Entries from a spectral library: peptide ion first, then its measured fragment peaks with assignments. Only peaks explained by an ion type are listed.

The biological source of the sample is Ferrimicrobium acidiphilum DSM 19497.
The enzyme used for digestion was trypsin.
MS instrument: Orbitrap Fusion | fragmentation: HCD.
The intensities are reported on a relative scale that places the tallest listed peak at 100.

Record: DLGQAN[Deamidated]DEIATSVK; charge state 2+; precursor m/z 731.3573
129.102 / 2% (y_1-H2O+)
130.086 / 2% (y_1-NH3+)
147.113 / 3% (y_1+)
186.087 / 15% (int(GQ))
201.123 / 50% (a_2+)
229.118 / 30% (b_2+)
257.126 / 3% (int(GQA))
286.139 / 6% (b_3+)
333.212 / 11% (y_3+)
414.199 / 6% (b_4+)
434.260 / 11% (y_4+)
468.210 / 3% (b_5-NH3+)
485.236 / 6% (b_5+)
505.299 / 20% (y_5+)
579.784 / 10% (y_11-H2O++)
608.791 / 10% (y_12-NH3++)
618.380 / 10% (y_6+)
747.425 / 14% (y_7+)
862.452 / 18% (y_8+)
959.474 / 3% (y_9-H2O+)
977.479 / 44% (y_9+)
1030.503 / 6% (y_10-H2O+)
1048.517 / 100% (y_10+)
1159.545 / 5% (y_11-NH3+)
1176.576 / 7% (y_11+)
1216.569 / 8% (y_12-NH3+)
1233.597 / 42% (y_12+)
Certainty: 0.99

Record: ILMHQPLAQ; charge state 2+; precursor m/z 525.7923
101.071 / 4% (immonium Q)
130.050 / 41% (y_1-NH3+)
147.076 / 100% (y_1+)
199.181 / 20% (a_2+)
201.087 / 16% (y_2-NH3+)
218.114 / 75% (y_2+)
227.176 / 9% (b_2+)
339.204 / 6% (int(QPL))
360.696 / 9% (b_6++)
397.168 / 9% (int(MHQ))
417.234 / 6% (b_7++)
428.252 / 16% (y_4+)
495.277 / 8% (b_4+)
510.252 / 10% (int(LMHQ))
623.336 / 87% (b_5+)
720.391 / 16% (b_6+)
824.409 / 27% (y_7+)
833.473 / 64% (b_7+)
904.509 / 86% (b_8+)
937.510 / 13% (y_8+)
Certainty: 0.99

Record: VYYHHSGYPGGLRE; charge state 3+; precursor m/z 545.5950
136.075 / 32% (immonium Y)
235.144 / 34% (a_2+)
263.138 / 10% (b_2+)
301.130 / 12% (int(YH))
314.674 / 85% (y_6++)
422.690 / 11% (b_7++)
504.221 / 16% (b_8++)
531.289 / 38% (y_5+)
536.764 / 12% (y_10++)
605.291 / 19% (y_11++)
628.341 / 100% (y_6+)
686.822 / 34% (y_12++)
768.355 / 36% (y_13++)
844.373 / 16% (b_7+)
848.425 / 10% (y_8+)
935.456 / 18% (y_9+)
979.436 / 12% (a_8+)
1007.434 / 31% (b_8+)
1072.513 / 27% (y_10+)
Certainty: 0.99

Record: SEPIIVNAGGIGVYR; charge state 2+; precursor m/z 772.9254
183.149 / 17% (int(PI-CO))
189.087 / 4% (a_2+)
211.144 / 22% (int(PI))
217.082 / 7% (b_2+)
314.135 / 13% (b_3+)
324.228 / 20% (int(PII))
338.182 / 5% (y_2+)
399.224 / 6% (a_4+)
409.209 / 4% (b_4-H2O+)
423.297 / 9% (int(PIIV))
427.219 / 17% (b_4+)
494.274 / 11% (y_4+)
512.308 / 3% (a_5+)
522.293 / 8% (b_5-H2O+)
537.341 / 3% (int(PIIVN))
540.304 / 14% (b_5+)
559.822 / 2% (y_11++)
607.356 / 3% (y_5+)
608.376 / 5% (int(PIIVNA))
621.362 / 6% (b_6-H2O+)
639.373 / 5% (b_6+)
656.378 / 4% (y_13-NH3++)
664.380 / 8% (y_6+)
664.889 / 100% (y_13++)
721.400 / 37% (y_7+)
764.414 / 2% (parent-NH3++)
792.438 / 23% (y_8+)
824.452 / 4% (b_8+)
889.460 / 2% (y_9-NH3+)
906.481 / 79% (y_9+)
988.525 / 2% (y_10-NH3+)
1005.549 / 95% (y_10+)
1118.632 / 67% (y_11+)
1231.714 / 10% (y_12+)
1328.767 / 18% (y_13+)
Certainty: 0.99

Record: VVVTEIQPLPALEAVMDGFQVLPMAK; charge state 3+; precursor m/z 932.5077
199.144 / 8% (b_2+)
218.149 / 6% (y_2+)
300.139 / 5% (int(PMA))
411.224 / 12% (int(PALE))
446.245 / 100% (y_4+)
482.263 / 6% (int(PALEA))
510.294 / 7% (b_5-H2O+)
528.307 / 13% (b_5+)
559.329 / 19% (y_5+)
621.365 / 8% (int(PLPALE))
623.385 / 5% (b_6-H2O+)
641.390 / 29% (b_6+)
658.405 / 8% (y_6+)
769.449 / 29% (b_7+)
786.462 / 7% (y_7+)
979.584 / 20% (b_9+)
990.545 / 22% (y_9+)
1105.575 / 31% (y_10+)
1147.662 / 10% (b_11+)
1236.615 / 35% (y_11+)
1335.692 / 12% (y_12+)
1406.700 / 5% (y_13+)
Certainty: 0.99

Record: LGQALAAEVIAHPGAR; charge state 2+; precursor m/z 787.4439
299.173 / 17% (b_3+)
370.209 / 28% (b_4+)
400.231 / 41% (y_4+)
537.287 / 18% (y_5+)
602.842 / 18% (y_12++)
608.328 / 32% (y_6+)
721.417 / 43% (y_7+)
820.473 / 26% (y_8+)
949.515 / 29% (y_9+)
1020.563 / 75% (y_10+)
1091.597 / 100% (y_11+)
1174.652 / 21% (b_12+)
1204.676 / 33% (y_12+)
Certainty: 0.99